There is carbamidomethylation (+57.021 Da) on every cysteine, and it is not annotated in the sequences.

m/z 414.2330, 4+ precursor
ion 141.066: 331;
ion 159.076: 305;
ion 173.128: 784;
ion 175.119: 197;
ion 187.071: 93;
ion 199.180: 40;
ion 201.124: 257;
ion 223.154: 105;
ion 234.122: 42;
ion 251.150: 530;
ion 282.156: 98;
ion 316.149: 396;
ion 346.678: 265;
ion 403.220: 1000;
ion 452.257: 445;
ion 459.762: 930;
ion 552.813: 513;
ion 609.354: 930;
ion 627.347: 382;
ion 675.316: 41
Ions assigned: 175.12 y(1), 282.16 y(4)^2+, 346.68 y(5)^2+, 403.22 y(6)^2+, 459.76 y(7)^2+, 552.81 y(9)^2+, 609.35 y(10)^2+, 452.26 y(11)^3+, 187.07 b(2), 159.08 a(2), 173.13 int LS-CO, 201.12 int LS, 223.15 int LH-CO, 251.15 int LH
Peptide: GELHLSVLIETMRR - 99%
Mods: none
Molecular formula: C71H124N22O21S
Mass error: -0.2 ppm
Species: Pseudomonas putida
Precursor neutral mass: 1652.903 Da

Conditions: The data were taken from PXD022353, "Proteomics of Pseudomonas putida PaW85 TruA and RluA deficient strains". Species sampled: Pseudomonas putida KT2440. Conditions of this sample: strain: PaW85 (KT2440 isogenic); material: whole cells; genotype: truA deletion; medium: M9 glucose + casamino acids; time: mid-log phase. The proteins had been digested by trypsin. For these measurements the instrument was LTQ Orbitrap XL.